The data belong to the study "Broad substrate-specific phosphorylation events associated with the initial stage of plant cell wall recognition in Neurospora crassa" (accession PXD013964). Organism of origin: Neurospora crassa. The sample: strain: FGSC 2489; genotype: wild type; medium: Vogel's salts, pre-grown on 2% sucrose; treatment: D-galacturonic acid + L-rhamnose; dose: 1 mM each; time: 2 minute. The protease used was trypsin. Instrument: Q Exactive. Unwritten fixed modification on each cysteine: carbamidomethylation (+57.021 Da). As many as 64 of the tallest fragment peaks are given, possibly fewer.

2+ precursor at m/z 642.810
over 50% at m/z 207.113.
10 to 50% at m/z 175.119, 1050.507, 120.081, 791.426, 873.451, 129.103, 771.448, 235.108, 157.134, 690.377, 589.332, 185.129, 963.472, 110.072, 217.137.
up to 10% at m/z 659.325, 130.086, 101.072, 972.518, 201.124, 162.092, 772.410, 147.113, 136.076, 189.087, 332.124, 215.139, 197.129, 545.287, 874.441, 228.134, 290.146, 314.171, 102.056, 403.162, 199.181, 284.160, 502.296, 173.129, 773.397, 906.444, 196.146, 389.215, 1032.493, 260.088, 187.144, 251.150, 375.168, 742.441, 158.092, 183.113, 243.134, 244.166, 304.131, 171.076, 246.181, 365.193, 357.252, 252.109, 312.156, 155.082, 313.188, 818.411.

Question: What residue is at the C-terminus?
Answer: Arginine, written R.

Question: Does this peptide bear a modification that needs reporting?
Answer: No, none to report.

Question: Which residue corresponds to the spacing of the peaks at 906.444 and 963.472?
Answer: A residue mass of 57.021, that of glycine (G), matches the observed gap of 57.028.

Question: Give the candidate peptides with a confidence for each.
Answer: SFSGDTTSIVDR (confidence 99%)

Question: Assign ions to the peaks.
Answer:
175.12 y1
290.15 y2
389.22 y3
502.30 y4
589.33 y5
690.38 y6
791.43 y7
906.44 y8
963.47 y9
1050.51 y10
235.11 b2
158.09 y1-NH3
1032.49 y10-H2O
304.13 b3-H2O
207.11 a2
171.08 internal TS-H2O
173.13 internal SI-CO
183.11 internal SI-H2O
189.09 internal TS
201.12 internal SI
260.09 internal SGD
120.08 imm F

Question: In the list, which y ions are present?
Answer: y1, y2, y3, y4, y5, y6, y7, y8, y9 and y10.

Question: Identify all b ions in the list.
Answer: b2.

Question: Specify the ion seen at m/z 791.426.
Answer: m/z 791.426 corresponds to y7, i.e. the last 7 residues (TTSIVDR), charge 1+.